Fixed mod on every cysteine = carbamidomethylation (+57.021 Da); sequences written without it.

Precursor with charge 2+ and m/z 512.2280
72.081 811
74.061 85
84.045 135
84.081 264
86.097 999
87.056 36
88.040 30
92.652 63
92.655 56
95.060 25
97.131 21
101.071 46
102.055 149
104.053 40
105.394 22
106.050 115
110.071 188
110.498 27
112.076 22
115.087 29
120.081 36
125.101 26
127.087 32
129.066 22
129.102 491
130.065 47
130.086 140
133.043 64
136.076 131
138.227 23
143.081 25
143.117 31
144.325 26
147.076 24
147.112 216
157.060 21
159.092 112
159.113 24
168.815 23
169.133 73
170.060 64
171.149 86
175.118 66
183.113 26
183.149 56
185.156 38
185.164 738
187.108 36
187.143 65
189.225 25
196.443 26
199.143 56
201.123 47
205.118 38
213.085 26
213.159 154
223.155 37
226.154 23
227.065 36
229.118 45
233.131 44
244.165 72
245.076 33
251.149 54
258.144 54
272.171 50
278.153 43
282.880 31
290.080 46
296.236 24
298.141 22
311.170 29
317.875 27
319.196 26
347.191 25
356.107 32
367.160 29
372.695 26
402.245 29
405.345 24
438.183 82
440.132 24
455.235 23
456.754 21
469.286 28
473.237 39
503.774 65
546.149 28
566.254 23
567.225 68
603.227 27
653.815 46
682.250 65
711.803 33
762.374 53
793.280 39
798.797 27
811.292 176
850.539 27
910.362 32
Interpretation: LVEDECMK
ID confidence: confident
Formula: C41H70N10O16S2 | Calculated monoisotopic mass: 1022.4413 Da | Precursor mass error: +0.2 ppm | Backbone bonds with an ion: 7 of 7 | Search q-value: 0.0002 | Source protein: Thioredoxin domain-containing protein 17 (TXNDC17, A0A671TLT8) | Position in protein: 105-112 | Order taken from the database: none
Ion assignments: imm(V) (72.081), imm(E-18) (84.045), imm(K-17) (84.081), imm(L/I) (86.097), imm(D) (88.040), imm(E) (102.055), imm(M) (104.053), y1-18 (129.102), y1-17 (130.086), imm(C(cam)) (133.043), y1 (147.112), a2 (185.164), VE-28 internal (201.123), b2 (213.159), ED-18 internal (227.065), VE internal (229.118), ED internal (245.076), y2 (278.153), EC internal (290.080), y3 (438.183), y4 (567.225), y5 (682.250), y6-18 (793.280), y6 (811.292), y7 (910.362)

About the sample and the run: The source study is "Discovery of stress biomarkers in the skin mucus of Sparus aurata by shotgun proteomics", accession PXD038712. organism=Sparus aurata. Conditions of this sample: material: skin mucus; treatment: hypoxia. The peptides result from digestion with trypsin. MS/MS acquired on Q Exactive.